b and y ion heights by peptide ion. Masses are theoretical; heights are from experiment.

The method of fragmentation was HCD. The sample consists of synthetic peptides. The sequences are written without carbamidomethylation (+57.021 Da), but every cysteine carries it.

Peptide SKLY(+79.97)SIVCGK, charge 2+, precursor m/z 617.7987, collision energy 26
1088.485 : 5 (b9+);
1031.463 : 15 (b8+);
1019.463 : 100 (y8+);
906.379 : 46 (y7+);
871.432 : 28 (b7+);
772.364 : 12 (b6+);
663.349 : 18 (y6+);
659.280 : 5 (b5+);
576.317 : 6 (y5+);
574.283 : 22 (y9++);
572.248 : 11 (b4+);
510.235 : 18 (y8++);
463.233 : 23 (y4+);
364.165 : 61 (y3+);
329.218 : 14 (b3+);
216.134 : 52 (b2+);
204.134 : 27 (y2+);
147.113 : 9 (y1+)

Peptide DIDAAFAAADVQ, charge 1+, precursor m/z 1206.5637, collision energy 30
846.399 : 10 (b9+);
775.362 : 42 (b8+);
704.325 : 70 (b7+);
633.288 : 54 (b6+);
486.219 : 100 (b5+);
415.182 : 72 (b4+);
344.145 : 44 (b3+);
246.145 : 18 (y2+);
229.118 : 18 (b2+);
147.076 : 21 (y1+)

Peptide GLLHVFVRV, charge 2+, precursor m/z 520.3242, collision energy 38
869.536 : 11 (y7+);
756.452 : 47 (y6+);
667.393 : 2 (b6+);
619.393 : 83 (y5+);
520.324 : 100 (y4+);
435.271 : 4 (y7++);
421.256 : 31 (b4+);
378.729 : 39 (y6++);
373.256 : 6 (y3+);
284.197 : 1 (b3+);
274.187 : 7 (y2+);
171.113 : 12 (b2+);
118.086 : 1 (y1+)

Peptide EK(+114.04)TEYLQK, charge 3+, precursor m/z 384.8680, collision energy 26
781.409 : 32 (y6+);
680.361 : 33 (y5+);
551.319 : 100 (y4+);
473.235 : 9 (b3+);
388.255 : 83 (y3+);
372.188 : 17 (b2+);
276.163 : 11 (y4++);
275.171 : 35 (y2+);
194.631 : 10 (y3++);
147.113 : 38 (y1+)

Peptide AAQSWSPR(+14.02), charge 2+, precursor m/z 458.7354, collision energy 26
774.389 : 20 (y6+);
646.331 : 100 (y5+);
559.299 : 49 (y4+);
423.217 : 2 (y7++);
387.698 : 11 (y6++);
373.219 : 41 (y3+);
358.172 : 7 (b4+);
286.187 : 23 (y2+);
280.153 : 4 (y4++);
271.140 : 12 (b3+);
189.135 : 13 (y1+);
143.081 : 21 (b2+)

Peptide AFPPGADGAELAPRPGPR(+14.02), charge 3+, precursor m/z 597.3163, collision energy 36
786.418 : 13 (y16++);
764.453 : 1 (y7+);
737.892 : 100 (y15++);
693.415 : 5 (y6+);
689.365 : 80 (y14++);
660.855 : 20 (y13++);
625.336 : 22 (y12++);
567.823 : 72 (y11++);
539.312 : 4 (y10++);
503.793 : 1 (y9++);
440.262 : 9 (y4+);
439.272 : 20 (y8++);
382.730 : 2 (y7++);
347.211 : 4 (y6++);
343.209 : 6 (y3+);
286.187 : 4 (y2+);
219.113 : 5 (b2+);
189.135 : 18 (y1+);
172.108 : 10 (y3++)

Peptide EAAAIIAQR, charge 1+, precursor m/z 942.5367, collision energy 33
813.494 : 34 (y8+);
569.329 : 16 (b6+);
456.245 : 72 (b5+);
374.215 : 19 (y3+);
343.161 : 100 (b4+);
303.178 : 10 (y2+);
272.124 : 31 (b3+);
175.119 : 81 (y1+)

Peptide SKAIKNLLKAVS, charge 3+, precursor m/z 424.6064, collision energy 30
872.556 : 22 (y8+);
868.561 : 23 (b8+);
744.461 : 26 (y7+);
630.419 : 23 (y6+);
592.890 : 11 (y11++);
583.885 : 18 (b11++);
534.350 : 69 (b10++);
528.842 : 99 (y10++);
528.350 : 30 (b5+);
517.334 : 81 (y5+);
498.832 : 13 (b9++);
493.324 : 20 (y9++);
436.782 : 55 (y8++);
404.250 : 61 (y4+);
400.255 : 63 (b4+);
321.700 : 26 (b6++);
287.171 : 47 (b3+);
216.134 : 99 (b2+);
205.118 : 21 (y2+);
106.050 : 100 (y1+)

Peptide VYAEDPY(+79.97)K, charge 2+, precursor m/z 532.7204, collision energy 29
965.365 : 24 (y7+);
802.302 : 100 (y6+);
731.265 : 17 (y5+);
602.222 : 19 (y4+);
487.195 : 55 (y3+);
483.186 : 6 (y7++);
390.142 : 2 (y2+);
334.176 : 6 (b3+);
263.139 : 28 (b2+);
147.113 : 2 (y1+)

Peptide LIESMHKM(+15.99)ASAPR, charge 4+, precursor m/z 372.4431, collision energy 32
913.467 : 7 (y8+);
776.408 : 28 (y7+);
648.313 : 36 (y6+);
630.795 : 40 (y11++);
566.273 : 51 (y10++);
522.758 : 14 (y9++);
501.278 : 79 (y5+);
457.237 : 81 (y8++);
430.241 : 91 (y4+);
388.708 : 20 (y7++);
382.188 : 1 (b10+++);
377.851 : 6 (y10+++);
356.218 : 1 (b3+);
348.841 : 2 (y9+++);
343.209 : 56 (y3+);
305.161 : 4 (y8+++);
272.172 : 100 (y2+);
227.175 : 11 (b2+);
215.624 : 1 (y4++);
175.119 : 53 (y1+);
136.589 : 8 (y2++)

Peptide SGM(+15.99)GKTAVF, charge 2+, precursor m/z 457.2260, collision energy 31
769.391 : 3 (y7+);
748.366 : 13 (b8+);
649.297 : 50 (b7+);
622.356 : 13 (y6+);
578.260 : 6 (b6+);
477.213 : 9 (b5+);
349.118 : 5 (b4+);
325.152 : 4 (b7++);
292.096 : 7 (b3+);
265.155 : 10 (y2+);
166.086 : 100 (y1+);
145.061 : 9 (b2+)

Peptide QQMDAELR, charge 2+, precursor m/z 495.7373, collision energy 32
862.409 : 7 (y7+);
734.350 : 100 (y6+);
603.310 : 91 (y5+);
488.283 : 76 (y4+);
417.246 : 27 (y3+);
388.165 : 2 (b3+);
367.679 : 4 (y6++);
288.203 : 75 (y2+);
257.124 : 10 (b2+);
175.119 : 29 (y1+)

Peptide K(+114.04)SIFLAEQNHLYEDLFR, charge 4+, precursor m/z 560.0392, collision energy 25
1092.547 : 2 (y8+);
955.488 : 3 (y7+);
903.493 : 1 (b7+);
901.939 : 2 (b14++);
897.944 : 10 (y14++);
844.426 : 2 (b13++);
842.404 : 6 (y6+);
824.410 : 30 (y13++);
779.904 : 2 (b12++);
774.451 : 9 (b6+);
767.868 : 100 (y12++);
732.349 : 47 (y11++);
703.414 : 24 (b5+);
698.373 : 4 (b11++);
679.341 : 6 (y5+);
667.828 : 15 (y10++);
641.831 : 2 (b10++);
603.799 : 7 (y9++);
598.965 : 4 (y14+++);
590.330 : 51 (b4+);
550.298 : 11 (y4+);
549.942 : 5 (y13+++);
546.777 : 3 (y8++);
512.248 : 6 (y12+++);
488.569 : 1 (y11+++);
443.261 : 22 (b3+);
435.271 : 6 (y3+);
387.729 : 3 (b6++);
352.211 : 2 (b5++);
330.177 : 5 (b2+);
322.187 : 5 (y2+);
175.119 : 1 (y1+)